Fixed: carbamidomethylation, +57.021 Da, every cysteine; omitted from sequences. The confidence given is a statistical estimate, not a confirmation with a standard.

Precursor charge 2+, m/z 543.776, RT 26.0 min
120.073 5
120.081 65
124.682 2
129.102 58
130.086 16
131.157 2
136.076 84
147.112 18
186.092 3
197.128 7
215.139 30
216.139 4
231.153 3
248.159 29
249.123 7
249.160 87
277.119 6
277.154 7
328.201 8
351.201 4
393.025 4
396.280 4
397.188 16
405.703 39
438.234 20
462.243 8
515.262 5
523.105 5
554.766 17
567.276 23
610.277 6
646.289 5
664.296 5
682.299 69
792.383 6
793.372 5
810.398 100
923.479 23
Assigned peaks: immonium F = 120.08, y1-H2O = 129.10, y1-NH3 = 130.09, immonium Y = 136.08, y1 = 147.11, a2 = 249.16, b2 = 277.15, y3 = 351.20, b7 2+ = 397.19, y7 2+ = 405.70, y4 = 438.23, y8 2+ = 462.24, y5 = 567.28, y6-H2O = 664.30, y6 = 682.30, y7-H2O = 792.38, b7 = 793.37, y7 = 810.40, y8 = 923.48
Putative peptide: YLKDESGFK
Match confidence: 99%
Next best: none found
Formula: C50H75N11O16; Intensity explained: 81%; Source protein: Cell division cycle protein 16 homolog (CDC16, Q13042); Location: 107-115; Organism: Homo sapiens; Order not fixed by the main ion series: none

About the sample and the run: In terms of species, the sample is from Homo sapiens. The digestion used trypsin. Fragmentation = HCD.